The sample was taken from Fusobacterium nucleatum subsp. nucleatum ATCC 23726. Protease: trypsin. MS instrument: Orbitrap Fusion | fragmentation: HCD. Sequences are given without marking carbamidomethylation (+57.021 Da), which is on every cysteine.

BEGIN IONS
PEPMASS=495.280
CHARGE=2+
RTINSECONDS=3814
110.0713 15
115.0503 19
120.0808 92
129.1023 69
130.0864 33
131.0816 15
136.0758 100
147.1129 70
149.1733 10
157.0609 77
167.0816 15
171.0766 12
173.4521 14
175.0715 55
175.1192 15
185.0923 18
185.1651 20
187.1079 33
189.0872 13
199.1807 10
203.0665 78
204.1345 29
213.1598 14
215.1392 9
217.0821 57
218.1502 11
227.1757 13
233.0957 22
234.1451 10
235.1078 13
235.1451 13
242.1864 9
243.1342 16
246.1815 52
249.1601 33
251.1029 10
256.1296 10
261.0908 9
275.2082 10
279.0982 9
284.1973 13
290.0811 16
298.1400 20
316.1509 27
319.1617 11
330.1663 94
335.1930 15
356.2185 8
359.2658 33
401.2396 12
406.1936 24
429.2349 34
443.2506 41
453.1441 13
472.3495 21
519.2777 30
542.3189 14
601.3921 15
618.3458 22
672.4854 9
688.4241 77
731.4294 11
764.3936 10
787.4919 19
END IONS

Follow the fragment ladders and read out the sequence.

With m/z 495.280 and charge 2+, the precursor has a neutral mass of 988.545 Da.

Here is the y series, read from the C-terminus and starting from water plus a proton (19.018):
y1 147.1129: +128.0951 = K
y2 246.1815: +99.0686 = V
y3 359.2658: +113.0843 = L/I
y4 472.3495: +113.0837 = L/I
y5 601.3921: +129.0426 = E
y6 688.4241: +87.0320 = S
y7 787.4919: +99.0678 = V
Step from the final y ion to the whole peptide (MH+): 202.06 = a gap that may be A + M, or D + S (this step gives no order)

What the steps support is <gap 202.06>VSELLVK; they leave the rest open. L = Leu or Ile.

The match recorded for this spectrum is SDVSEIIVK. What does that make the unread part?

- SD: calculated 202.059, observed 202.06
The whole peptide comes to 988.544 Da, against 988.545 measured.

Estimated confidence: confident, 99%
Ions assigned:
| m/z | ion |
|---|---|
| 147.1129 | y1 |
| 246.1815 | y2 |
| 359.2658 | y3 |
| 472.3495 | y4 |
| 601.3921 | y5 |
| 688.4241 | y6 |
| 787.4919 | y7 |
| 203.0665 | b2 |
| 129.1023 | y1-H2O |
| 130.0864 | y1-NH3 |
| 443.2506 | y8-NH3(2+) |
| 175.0715 | a2 |
| 298.1400 | internal VSE-H2O |
| 316.1509 | internal VSE |
| 330.1663 | internal SEI |
| 356.2185 | internal EII |
| 429.2349 | internal VSEI |